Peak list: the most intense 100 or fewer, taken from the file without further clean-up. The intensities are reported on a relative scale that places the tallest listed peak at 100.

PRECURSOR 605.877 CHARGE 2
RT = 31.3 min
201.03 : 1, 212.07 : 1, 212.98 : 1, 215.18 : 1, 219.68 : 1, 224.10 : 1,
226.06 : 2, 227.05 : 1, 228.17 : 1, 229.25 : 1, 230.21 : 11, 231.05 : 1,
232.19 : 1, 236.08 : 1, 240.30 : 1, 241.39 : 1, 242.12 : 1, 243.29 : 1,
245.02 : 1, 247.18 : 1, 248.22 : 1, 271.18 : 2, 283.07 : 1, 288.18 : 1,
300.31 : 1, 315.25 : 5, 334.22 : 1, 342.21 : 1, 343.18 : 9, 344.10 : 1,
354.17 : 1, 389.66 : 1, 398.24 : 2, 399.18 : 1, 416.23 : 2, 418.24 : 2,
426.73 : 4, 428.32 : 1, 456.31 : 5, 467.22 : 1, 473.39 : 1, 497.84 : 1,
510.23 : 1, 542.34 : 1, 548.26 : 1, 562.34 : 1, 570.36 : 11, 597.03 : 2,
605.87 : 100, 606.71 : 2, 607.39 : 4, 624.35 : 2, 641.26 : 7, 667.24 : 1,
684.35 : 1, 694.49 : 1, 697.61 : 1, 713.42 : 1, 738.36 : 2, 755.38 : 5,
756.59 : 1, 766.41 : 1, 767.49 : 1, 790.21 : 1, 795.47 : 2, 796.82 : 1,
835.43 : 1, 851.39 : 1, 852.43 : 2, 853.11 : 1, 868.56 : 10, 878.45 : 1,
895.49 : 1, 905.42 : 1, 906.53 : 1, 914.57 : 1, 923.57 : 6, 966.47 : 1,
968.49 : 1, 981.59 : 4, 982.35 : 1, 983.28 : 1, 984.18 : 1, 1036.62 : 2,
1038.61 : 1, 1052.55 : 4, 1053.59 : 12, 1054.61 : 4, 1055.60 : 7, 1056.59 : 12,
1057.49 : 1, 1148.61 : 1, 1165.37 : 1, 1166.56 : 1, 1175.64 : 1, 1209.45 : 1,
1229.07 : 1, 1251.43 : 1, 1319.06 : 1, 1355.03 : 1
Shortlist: {"[TMT6plex]-LLNPQGAIR": "99%"}
Chemical formula: C51[13C]4H96N15[15N]O14 | Theoretical neutral mass: 1209.7396 Da | Matched intensity: 30% | Neutral mass: 1209.739 Da
Fragment annotation:
288.18,y2
416.23,y4
641.26,y6
755.38,y7
868.56,y8
343.18,b1
456.31,b2
570.36,b3
795.47,b5
852.43,b6
923.57,b7
1036.62,b8
271.18,y2-NH3
342.21,y3-NH3
398.24,y4-H2O
624.35,y6-NH3
738.36,y7-NH3
851.39,y8-NH3
835.43,b6-NH3
905.42,b7-H2O
906.53,b7-NH3
315.25,a1
428.32,a2
542.34,a3
767.49,a5
895.49,a7
597.03,p-H2O^2

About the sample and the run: Sample organism: Mus musculus. Proteolysis: trypsin. For these measurements the instrument was Orbitrap Eclipse. Fragment masses are of low resolution, good to about 0.5 m/z.